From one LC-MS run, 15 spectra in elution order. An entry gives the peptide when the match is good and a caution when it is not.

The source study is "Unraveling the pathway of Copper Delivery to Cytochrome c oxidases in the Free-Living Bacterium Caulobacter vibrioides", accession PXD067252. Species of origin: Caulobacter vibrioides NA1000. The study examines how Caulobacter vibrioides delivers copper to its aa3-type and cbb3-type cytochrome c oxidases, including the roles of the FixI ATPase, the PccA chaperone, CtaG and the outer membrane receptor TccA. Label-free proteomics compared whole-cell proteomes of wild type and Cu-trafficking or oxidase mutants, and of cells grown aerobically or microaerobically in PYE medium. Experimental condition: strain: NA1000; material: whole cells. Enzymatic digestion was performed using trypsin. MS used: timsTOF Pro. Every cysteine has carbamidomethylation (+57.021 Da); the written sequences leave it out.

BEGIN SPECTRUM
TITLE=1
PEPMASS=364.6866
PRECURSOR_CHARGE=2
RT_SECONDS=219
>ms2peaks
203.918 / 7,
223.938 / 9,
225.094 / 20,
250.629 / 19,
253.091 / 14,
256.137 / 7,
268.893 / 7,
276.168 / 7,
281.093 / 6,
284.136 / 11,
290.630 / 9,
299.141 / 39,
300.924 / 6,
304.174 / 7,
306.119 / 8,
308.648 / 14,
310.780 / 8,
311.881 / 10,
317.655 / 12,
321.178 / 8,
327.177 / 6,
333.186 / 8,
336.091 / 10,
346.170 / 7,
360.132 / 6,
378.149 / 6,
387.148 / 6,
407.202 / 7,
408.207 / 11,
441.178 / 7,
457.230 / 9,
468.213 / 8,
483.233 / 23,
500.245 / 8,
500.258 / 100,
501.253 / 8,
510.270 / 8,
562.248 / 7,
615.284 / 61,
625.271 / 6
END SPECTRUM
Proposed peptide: not identified
Observed mass: 727.359 Da

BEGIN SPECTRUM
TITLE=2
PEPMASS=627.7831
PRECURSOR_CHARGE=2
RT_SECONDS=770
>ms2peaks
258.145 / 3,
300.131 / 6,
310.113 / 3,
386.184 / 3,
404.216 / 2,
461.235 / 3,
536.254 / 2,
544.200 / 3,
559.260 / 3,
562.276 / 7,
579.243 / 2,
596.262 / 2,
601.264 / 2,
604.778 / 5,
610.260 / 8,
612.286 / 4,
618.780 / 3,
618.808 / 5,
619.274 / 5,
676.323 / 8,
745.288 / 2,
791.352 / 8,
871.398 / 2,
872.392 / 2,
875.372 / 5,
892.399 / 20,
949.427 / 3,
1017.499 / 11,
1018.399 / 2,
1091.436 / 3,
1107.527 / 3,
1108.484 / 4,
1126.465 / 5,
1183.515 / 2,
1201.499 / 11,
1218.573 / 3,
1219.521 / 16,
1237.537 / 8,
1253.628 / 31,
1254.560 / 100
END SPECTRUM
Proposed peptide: unidentified
Observed mass: 1253.552 Da

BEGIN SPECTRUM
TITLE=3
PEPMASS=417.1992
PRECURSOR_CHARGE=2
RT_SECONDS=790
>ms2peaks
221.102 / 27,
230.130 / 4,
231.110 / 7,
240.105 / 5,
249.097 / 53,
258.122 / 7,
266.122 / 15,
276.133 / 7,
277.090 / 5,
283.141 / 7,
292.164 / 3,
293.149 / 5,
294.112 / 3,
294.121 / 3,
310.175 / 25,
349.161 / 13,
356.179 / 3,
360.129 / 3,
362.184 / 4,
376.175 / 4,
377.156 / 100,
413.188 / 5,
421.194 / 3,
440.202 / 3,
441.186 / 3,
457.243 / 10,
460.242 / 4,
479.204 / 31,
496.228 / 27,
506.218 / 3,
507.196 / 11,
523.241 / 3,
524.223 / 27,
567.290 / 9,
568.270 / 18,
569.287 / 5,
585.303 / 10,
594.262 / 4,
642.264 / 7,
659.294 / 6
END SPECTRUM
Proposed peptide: no reliable match
Observed mass: 832.384 Da

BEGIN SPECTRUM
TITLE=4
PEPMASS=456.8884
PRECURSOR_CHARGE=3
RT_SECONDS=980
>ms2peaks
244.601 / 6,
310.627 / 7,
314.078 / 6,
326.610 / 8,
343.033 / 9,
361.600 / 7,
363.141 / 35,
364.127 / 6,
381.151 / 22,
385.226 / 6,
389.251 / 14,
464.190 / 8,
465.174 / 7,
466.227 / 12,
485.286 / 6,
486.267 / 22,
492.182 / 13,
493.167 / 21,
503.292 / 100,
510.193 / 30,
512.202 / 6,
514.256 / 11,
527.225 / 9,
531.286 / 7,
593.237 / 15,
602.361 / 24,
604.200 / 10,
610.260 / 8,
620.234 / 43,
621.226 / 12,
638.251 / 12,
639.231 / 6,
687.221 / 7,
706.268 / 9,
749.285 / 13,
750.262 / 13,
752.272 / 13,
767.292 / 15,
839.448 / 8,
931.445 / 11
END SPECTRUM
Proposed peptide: unknown
Observed mass: 1367.643 Da

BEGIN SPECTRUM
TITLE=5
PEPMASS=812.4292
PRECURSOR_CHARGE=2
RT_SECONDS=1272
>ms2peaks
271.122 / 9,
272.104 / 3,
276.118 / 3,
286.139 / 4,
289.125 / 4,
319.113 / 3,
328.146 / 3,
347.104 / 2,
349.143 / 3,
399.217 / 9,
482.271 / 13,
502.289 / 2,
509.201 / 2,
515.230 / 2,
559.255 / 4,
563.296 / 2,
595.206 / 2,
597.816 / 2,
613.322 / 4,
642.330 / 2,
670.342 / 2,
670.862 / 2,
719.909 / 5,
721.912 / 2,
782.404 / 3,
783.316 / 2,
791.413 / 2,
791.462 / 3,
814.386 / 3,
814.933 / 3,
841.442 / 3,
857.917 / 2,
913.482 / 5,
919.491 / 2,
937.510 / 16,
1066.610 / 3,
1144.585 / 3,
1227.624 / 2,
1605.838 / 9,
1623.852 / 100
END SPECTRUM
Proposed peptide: unidentified
Observed mass: 1622.844 Da

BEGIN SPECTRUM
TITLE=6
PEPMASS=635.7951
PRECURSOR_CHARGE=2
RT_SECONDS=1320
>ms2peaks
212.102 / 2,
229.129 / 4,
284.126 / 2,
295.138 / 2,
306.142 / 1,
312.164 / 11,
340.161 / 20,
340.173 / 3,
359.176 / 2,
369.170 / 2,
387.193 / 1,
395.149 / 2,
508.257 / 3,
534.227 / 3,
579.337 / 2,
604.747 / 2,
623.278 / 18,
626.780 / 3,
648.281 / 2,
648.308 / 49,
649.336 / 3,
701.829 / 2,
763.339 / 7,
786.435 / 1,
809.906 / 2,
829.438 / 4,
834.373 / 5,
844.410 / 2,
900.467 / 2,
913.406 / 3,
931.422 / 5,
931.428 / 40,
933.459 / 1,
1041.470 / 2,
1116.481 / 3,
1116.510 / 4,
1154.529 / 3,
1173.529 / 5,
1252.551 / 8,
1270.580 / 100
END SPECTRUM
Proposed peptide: not identified
Observed mass: 1269.576 Da

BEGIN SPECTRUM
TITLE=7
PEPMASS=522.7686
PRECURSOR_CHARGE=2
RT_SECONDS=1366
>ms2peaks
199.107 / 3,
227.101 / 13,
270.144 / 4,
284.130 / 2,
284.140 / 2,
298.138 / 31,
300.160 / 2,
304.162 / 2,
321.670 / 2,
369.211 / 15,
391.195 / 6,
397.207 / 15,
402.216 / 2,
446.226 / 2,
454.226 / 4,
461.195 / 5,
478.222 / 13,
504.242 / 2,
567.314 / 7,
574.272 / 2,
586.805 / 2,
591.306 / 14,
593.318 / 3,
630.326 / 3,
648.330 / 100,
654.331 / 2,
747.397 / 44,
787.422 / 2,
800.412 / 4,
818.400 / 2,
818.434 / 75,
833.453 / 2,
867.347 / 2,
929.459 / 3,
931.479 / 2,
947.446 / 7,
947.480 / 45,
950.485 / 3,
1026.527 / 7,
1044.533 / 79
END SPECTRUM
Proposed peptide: not identified
Observed mass: 1043.523 Da

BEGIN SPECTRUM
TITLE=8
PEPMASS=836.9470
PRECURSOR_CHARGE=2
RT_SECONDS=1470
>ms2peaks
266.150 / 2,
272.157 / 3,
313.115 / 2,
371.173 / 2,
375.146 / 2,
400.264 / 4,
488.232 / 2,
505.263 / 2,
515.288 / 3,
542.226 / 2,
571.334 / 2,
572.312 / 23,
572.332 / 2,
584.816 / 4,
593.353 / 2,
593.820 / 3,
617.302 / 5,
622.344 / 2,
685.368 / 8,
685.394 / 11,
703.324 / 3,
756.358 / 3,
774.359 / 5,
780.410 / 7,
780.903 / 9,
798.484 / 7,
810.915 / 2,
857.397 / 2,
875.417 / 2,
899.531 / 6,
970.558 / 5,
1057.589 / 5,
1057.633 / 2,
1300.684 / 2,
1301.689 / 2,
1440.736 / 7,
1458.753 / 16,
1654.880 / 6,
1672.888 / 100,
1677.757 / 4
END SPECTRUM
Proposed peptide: none found
Observed mass: 1671.879 Da

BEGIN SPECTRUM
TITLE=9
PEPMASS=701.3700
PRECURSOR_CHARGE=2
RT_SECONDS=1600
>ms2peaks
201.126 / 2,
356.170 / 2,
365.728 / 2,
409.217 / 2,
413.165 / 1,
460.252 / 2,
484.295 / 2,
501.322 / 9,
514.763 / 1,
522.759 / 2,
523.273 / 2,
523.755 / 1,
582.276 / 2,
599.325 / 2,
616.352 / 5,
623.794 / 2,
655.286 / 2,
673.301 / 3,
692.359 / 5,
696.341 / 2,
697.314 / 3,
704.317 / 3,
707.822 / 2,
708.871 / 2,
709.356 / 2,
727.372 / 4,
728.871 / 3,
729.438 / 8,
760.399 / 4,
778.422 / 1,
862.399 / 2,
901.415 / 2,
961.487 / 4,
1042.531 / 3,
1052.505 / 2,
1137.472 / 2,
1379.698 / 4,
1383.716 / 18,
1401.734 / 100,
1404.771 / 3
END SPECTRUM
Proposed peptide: none found
Observed mass: 1400.725 Da

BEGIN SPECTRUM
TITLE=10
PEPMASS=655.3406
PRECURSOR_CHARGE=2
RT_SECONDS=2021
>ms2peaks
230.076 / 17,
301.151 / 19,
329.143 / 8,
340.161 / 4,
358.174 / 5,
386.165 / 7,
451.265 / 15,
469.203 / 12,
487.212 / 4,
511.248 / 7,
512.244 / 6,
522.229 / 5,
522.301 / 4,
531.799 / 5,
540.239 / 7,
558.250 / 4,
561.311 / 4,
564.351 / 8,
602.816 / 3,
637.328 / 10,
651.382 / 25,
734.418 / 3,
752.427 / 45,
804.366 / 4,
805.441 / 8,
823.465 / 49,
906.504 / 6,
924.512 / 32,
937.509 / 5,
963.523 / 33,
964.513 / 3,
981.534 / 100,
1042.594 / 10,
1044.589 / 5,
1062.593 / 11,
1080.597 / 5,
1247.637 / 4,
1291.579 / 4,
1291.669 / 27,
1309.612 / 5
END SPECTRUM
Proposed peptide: no confident match
Observed mass: 1308.667 Da

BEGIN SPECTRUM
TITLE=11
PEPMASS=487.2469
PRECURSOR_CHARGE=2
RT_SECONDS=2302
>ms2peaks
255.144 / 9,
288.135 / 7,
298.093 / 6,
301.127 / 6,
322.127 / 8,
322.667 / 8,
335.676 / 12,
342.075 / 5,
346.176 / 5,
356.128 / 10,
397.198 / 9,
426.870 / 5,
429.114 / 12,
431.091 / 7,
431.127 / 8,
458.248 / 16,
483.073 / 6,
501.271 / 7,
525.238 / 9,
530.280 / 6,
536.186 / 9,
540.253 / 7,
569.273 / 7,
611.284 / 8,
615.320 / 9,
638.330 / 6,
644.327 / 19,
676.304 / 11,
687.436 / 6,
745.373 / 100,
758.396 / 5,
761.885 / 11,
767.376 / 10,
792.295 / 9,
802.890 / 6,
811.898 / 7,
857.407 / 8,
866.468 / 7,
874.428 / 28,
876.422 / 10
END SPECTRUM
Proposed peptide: unassigned
Observed mass: 972.479 Da

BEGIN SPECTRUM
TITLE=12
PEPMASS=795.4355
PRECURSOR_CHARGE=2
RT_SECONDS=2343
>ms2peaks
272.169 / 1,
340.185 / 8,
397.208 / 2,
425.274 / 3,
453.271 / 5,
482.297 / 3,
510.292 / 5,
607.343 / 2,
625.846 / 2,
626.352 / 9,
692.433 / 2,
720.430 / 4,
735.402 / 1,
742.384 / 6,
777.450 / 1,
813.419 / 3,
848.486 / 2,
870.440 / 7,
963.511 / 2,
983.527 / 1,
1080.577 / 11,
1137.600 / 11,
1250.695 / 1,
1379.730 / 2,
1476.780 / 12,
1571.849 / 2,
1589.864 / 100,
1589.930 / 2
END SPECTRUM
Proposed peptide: no confident match
Observed mass: 1588.856 Da
Some peaks fit a peptide that may have been co-isolated: LPELGPIGANGLANPR (2+), giving y2 = 272.169; b3 = 340.185; b4 = 453.271; b5 = 510.292; b6 = 607.343; b7 = 720.430; b8 = 777.450; b9 = 848.486

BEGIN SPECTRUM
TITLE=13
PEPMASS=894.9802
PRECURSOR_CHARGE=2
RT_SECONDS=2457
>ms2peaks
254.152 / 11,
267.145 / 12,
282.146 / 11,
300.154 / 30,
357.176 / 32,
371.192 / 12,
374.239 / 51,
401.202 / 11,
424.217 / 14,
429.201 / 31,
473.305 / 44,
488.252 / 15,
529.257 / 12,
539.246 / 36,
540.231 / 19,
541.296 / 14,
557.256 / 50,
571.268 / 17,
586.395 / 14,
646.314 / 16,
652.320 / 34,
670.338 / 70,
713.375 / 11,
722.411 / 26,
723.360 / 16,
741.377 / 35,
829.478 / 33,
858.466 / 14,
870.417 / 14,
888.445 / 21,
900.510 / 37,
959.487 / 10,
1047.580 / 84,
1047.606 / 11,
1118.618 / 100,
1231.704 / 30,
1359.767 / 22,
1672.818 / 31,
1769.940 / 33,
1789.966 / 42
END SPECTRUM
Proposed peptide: unidentified
Observed mass: 1787.946 Da
Some peaks fit a peptide that may have been co-isolated: EAVEQIAFADQIVLNK (2+), giving b3 = 300.154; y3 = 374.239; b4 = 429.201; y4 = 473.305; b5 = 557.256; y5 = 586.395; b6 = 670.338; b7 = 741.377; y7 = 829.478; b8 = 888.445; y8 = 900.510; b9 = 959.487; y9 = 1047.580; y10 = 1118.618; y11 = 1231.704; y12 = 1359.767

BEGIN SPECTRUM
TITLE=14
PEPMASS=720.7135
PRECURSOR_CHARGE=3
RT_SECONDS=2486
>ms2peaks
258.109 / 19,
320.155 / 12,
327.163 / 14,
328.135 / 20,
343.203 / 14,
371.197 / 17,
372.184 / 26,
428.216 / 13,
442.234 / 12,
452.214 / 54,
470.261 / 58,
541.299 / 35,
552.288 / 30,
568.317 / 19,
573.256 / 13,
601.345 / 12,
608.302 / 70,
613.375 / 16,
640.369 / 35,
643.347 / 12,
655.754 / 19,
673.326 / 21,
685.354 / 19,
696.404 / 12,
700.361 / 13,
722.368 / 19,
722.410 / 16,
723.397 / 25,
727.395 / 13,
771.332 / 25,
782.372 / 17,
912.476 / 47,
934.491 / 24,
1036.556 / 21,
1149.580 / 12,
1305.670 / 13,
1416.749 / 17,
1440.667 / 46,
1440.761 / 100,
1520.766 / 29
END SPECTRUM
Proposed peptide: unknown
Observed mass: 2159.119 Da

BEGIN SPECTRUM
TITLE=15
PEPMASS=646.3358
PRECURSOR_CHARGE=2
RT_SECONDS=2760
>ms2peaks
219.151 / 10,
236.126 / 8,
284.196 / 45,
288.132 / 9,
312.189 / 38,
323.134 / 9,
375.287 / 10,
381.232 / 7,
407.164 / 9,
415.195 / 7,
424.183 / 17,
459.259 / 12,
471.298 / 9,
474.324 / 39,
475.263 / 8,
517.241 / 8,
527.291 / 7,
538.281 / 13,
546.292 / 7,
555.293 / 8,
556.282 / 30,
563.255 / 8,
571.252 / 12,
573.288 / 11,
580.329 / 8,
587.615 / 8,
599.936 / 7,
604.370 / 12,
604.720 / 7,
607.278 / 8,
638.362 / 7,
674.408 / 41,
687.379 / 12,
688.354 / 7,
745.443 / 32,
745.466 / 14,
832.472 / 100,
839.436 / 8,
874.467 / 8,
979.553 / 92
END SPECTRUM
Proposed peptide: no peptide assigned
Observed mass: 1290.657 Da